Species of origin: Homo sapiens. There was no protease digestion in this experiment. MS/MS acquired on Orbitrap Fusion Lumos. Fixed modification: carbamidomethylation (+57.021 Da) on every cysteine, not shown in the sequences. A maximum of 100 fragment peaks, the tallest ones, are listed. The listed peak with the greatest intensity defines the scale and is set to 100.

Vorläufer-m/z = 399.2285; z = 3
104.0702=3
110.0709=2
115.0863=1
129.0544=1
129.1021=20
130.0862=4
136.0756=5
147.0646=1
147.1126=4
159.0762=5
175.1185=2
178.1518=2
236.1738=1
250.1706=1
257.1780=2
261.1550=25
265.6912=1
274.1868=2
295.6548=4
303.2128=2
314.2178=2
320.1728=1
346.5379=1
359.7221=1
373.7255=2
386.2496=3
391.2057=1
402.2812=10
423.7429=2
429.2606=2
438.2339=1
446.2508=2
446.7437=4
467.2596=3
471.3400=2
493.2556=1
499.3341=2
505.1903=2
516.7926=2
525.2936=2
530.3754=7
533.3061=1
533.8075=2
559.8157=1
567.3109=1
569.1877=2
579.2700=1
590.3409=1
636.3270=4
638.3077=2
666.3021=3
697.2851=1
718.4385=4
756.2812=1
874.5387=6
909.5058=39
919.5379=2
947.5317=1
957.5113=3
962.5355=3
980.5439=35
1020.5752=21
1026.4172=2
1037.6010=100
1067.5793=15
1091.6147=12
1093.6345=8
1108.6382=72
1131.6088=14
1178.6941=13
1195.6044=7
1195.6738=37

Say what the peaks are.
y1-H2O (129.1021); y1-NH3 (130.0862); immonium Y (136.0756); y1 (147.1126); b2 (159.0762); y4-NH3++ (257.1780); y4++ (265.6912); y2 (303.2128); YR internal (320.1728); y8+++ (346.5379); y6++ (359.7221); AYR internal (391.2057); y3 (402.2812); y7-NH3++ (429.2606); b8-H2O++ (438.2339); y4 (530.3754); a6 (638.3077); b6 (666.3021); y6 (718.4385); y7 (874.5387); y8-NH3 (1020.5752); y8 (1037.6010); y9-NH3 (1091.6147); y9 (1108.6382); p (1195.6738)

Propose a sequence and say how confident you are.
SAYRGMKVRK [0.99]